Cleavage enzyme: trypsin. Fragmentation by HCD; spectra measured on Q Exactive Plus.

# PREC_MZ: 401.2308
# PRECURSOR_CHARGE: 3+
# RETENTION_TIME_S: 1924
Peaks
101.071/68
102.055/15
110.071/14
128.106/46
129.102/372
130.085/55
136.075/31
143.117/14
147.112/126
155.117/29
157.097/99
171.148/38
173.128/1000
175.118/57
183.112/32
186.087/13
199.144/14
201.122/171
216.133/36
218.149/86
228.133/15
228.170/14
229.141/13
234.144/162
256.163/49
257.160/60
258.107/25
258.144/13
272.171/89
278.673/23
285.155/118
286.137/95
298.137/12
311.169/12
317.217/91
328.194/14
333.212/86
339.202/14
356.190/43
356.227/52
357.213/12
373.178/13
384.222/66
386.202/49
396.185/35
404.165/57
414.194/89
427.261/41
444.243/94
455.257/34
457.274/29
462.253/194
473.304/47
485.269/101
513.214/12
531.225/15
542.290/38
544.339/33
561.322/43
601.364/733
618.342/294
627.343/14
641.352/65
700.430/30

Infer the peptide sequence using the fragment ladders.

The precursor ion (m/z 401.2308, charge 3+) has a neutral mass of 1200.671 Da.

y ladder (C-terminus first), start = water + proton (19.018):
y1 147.112: +128.094 = K
y2 234.144: +87.032 = S
y3 333.212: +99.068 = V
y4 462.253: +129.041 = E
y5 561.322: +99.069 = V
y6 618.342: +57.020 = G
From the end of the y ladder to the whole peptide (MH+): 583.34 = a stretch of undetermined residues

b ladder, starting at 1.007 for a proton, read from the N-terminus:
b2 228.170: +227.163 = a gap (could be K + V, in either order)
b3 357.213: +129.043 = E
b ion 485.269: +128.056 = a gap (could be Q, or A + G, in either order)
b ion 641.352: +156.083 = a gap (could be R, or G + V, in either order)

The complement of y 618.342 lies 99.07 from b 485.269: V

From these steps alone: [gap 227.163]E[gap 128.056]VGVEVSK.

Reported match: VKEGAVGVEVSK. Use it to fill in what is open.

227.163 = VK (calculated 227.163)
128.056 = GA (calculated 128.059)
Whole peptide: calculated 1200.671 Da, measured 1200.671.

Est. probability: 99%
Fragment annotation: {"y1-H2O": 129.102, "y6": 618.342, "y4": 462.253, "y2": 234.144, "y1": 147.112, "GAVG internal": 285.155, "b5": 485.269, "GVE internal": 286.137, "y4-H2O": 444.243, "y3": 333.212, "b7": 641.352, "y1-NH3": 130.085, "VGV internal": 256.163, "KEGA internal": 386.202, "y5": 561.322, "y2-H2O": 216.133, "a5": 457.274, "EGA internal": 258.107, "GAV internal": 228.133, "imm(E)": 102.055, "b2": 228.170, "b3-H2O": 339.202, "b3": 357.213}